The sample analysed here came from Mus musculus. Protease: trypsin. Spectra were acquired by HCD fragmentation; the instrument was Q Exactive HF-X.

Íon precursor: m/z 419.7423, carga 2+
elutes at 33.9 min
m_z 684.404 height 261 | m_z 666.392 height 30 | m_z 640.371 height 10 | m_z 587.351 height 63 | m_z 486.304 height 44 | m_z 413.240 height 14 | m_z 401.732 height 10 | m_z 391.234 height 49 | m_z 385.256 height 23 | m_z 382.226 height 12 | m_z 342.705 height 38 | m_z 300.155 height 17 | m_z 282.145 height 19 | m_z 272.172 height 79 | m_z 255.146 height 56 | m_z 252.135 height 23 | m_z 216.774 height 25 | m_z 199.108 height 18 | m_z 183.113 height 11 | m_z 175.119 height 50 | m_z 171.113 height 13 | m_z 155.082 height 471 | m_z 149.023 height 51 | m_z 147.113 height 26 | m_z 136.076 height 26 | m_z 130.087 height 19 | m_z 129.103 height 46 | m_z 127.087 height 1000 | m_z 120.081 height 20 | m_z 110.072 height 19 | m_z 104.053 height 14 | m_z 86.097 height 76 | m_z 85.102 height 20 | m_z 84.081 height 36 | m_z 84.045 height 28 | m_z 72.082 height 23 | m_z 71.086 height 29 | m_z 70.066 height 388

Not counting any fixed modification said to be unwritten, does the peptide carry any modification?
No, nothing to report.

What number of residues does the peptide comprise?
Peptide length = 8 residues.

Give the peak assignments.
127.087: a(2), 155.082: b(2), 70.066: immonium P, 684.404: y(6), 272.172: y(2), 86.097: immonium L/I, 587.351: y(5), 255.146: y(2)-17, 175.119: y(1), 391.234: y(7)(2+), 486.304: y(4), 342.705: y(6)(2+), 666.392: y(6)-18, 252.135: b(3), 385.256: y(3), 282.145: internal PTT-18, 199.108: internal PT, 300.155: internal PTT, 413.240: internal PTTI, 171.113: internal PT-28, 382.226: y(7)-18(2+)

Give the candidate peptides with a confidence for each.
GPPTTIPR (99%)

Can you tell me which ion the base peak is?
The annotation at m/z 127.087 is a(2), which stands for the first 2 residues (GP), charge 1+, minus CO.

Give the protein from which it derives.
2-oxoglutarate dehydrogenase-like, mitochondrial (Ogdhl, E9Q7L0), residues 35 to 42.